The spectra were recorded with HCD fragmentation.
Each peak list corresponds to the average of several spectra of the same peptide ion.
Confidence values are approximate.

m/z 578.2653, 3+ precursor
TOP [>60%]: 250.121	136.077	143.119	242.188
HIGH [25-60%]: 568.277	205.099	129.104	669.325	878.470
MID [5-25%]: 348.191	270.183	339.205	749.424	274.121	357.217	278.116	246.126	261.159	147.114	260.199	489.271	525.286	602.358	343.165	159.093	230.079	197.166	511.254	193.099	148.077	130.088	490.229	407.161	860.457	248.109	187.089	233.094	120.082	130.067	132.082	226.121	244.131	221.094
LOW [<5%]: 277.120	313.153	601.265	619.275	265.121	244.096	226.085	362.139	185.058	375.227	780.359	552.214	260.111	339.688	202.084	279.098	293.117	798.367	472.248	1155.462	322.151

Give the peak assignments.
y1+ (147.114); y2+ (261.159); y3+ (348.191); y4+ (511.254); y5+ (568.277); y6+ (669.325); y7+ (798.367); b2+ (270.183); b3+ (357.217); y1-H2O+ (129.104); y1-NH3+ (130.088); y2-NH3+ (244.131); y7-H2O+ (780.359); b3-H2O+ (339.205); b4-H2O+ (525.286); a1+ (143.119); a2+ (242.188); internal-GY-CO (193.099); internal-SN (202.084); internal-GY (221.094); internal-NE-H2O (226.085); internal-DN (230.079); internal-NE (244.096); internal-SW-CO (246.126); internal-SW (274.121); internal-YD (279.098); internal-SWYD (552.214); Y immonium (136.077); W immonium (159.093)

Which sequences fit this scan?
[Carbamidomethyl]-LVSWYDNETGYSNK
ID confidence: 99%
Lower-ranked matches: none in contention

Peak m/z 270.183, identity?
m/z 270.183 is assigned as b2+, that is, the first 2 residues (LV), charge 1+.

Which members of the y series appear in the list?
y1, y2, y3, y4, y5, y6 and y7.